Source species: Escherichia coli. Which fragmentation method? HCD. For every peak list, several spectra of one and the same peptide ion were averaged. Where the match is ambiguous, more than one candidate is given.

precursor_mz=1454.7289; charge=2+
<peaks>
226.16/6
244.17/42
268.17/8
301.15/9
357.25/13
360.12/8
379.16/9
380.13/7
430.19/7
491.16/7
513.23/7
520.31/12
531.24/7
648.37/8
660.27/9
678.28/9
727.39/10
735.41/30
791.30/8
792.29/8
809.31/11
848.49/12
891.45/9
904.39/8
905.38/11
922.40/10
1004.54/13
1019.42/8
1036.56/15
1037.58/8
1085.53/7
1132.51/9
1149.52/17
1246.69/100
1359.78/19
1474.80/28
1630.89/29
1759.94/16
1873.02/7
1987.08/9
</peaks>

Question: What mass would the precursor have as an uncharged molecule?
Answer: That works out to 2907.443 Da: (m/z − 1.00728) × 2.

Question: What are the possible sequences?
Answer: NSVETM[+15.9949]MVNLEGVEIPLGMISQYLPK
Probability correct: 0.95

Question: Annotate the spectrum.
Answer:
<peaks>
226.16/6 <y2-H2O>
244.17/42 <y2>
268.17/8 <int PLG>
301.15/9 <b3>
357.25/13 <y3>
360.12/8 <unknown>
379.16/9 <int SQY>
380.13/7 <int TM[+15.9949]M>
430.19/7 <b4>
491.16/7 <unknown>
513.23/7 <b5-H2O>
520.31/12 <y4>
531.24/7 <b5>
648.37/8 <y5>
660.27/9 <b6-H2O>
678.28/9 <b6>
727.39/10 <unknown>
735.41/30 <y6>
791.30/8 <b7-H2O>
792.29/8 <b7-NH3>
809.31/11 <b7>
848.49/12 <y7>
891.45/9 <unknown>
904.39/8 <unknown>
905.38/11 <unknown>
922.40/10 <unknown>
1004.54/13 <unknown>
1019.42/8 <unknown>
1036.56/15 <y9>
1037.58/8 <unknown>
1085.53/7 <unknown>
1132.51/9 <unknown>
1149.52/17 <unknown>
1246.69/100 <y11>
1359.78/19 <y12>
1474.80/28 <unknown>
1630.89/29 <unknown>
1759.94/16 <unknown>
1873.02/7 <unknown>
1987.08/9 <unknown>
</peaks>

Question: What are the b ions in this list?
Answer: b3, b4, b5, b6 and b7.

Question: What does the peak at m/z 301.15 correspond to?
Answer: The ion observed at m/z 301.15 is b3. It represents the first 3 residues (NSV), charge 1+.